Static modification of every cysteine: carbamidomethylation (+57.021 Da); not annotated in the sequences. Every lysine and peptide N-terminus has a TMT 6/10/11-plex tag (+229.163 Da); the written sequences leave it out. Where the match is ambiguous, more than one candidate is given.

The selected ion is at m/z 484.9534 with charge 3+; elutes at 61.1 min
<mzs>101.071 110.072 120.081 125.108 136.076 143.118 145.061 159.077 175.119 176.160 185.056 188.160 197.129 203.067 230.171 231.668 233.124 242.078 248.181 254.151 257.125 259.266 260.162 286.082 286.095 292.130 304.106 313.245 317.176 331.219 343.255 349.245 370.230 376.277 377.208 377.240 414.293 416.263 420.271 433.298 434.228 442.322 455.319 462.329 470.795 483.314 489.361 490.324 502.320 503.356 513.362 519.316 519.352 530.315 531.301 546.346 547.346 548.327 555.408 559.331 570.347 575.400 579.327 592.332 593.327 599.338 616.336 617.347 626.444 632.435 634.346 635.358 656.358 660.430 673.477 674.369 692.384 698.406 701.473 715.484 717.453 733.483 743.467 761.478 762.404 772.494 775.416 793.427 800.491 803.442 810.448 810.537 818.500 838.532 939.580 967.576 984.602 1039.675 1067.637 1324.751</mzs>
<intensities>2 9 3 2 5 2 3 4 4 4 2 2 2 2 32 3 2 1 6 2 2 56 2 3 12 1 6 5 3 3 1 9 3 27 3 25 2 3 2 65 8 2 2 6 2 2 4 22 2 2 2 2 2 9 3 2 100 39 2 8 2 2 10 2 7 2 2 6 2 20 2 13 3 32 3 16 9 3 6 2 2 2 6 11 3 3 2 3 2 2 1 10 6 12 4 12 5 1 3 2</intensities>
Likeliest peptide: FIGITGSN(deam)GK
Certainty: 99%
PTMs: deamidation on N8 | Precursor error: -0.4 ppm | Intensity explained: 61% | Organism: Bacillus subtilis | Observed mass: 1451.838 Da
Fragment annotation: 120.081 immonium F | 145.061 internal GS | 159.077 internal TG | 185.056 internal SN(deam)-H2O | 203.067 internal SN(deam) | 230.171 cleaved tag | 349.245 a1+ | 376.277 y1+ | 377.240 b1+ | 433.298 y2+ | 462.329 a2+ | 490.324 b2+ | 519.352 a3+ | 530.315 y3-H2O+ | 531.301 y3-NH3+ | 547.346 b3+ | 548.327 y3+ | 617.347 y4-H2O+ | 632.435 a4+ | 635.358 y4+ | 660.430 b4+ | 674.369 y5-H2O+ | 692.384 y5+ | 733.483 a5+ | 743.467 b5-H2O+ | 761.478 b5+ | 775.416 y6-H2O+ | 793.427 y6+ | 800.491 b6-H2O+ | 818.500 b6+

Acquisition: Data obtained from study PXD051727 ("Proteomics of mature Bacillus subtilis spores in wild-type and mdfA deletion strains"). The sample was prepared from Bacillus subtilis PY79. The digesting enzyme was trypsin. Measurements were performed with Orbitrap Fusion as the instrument.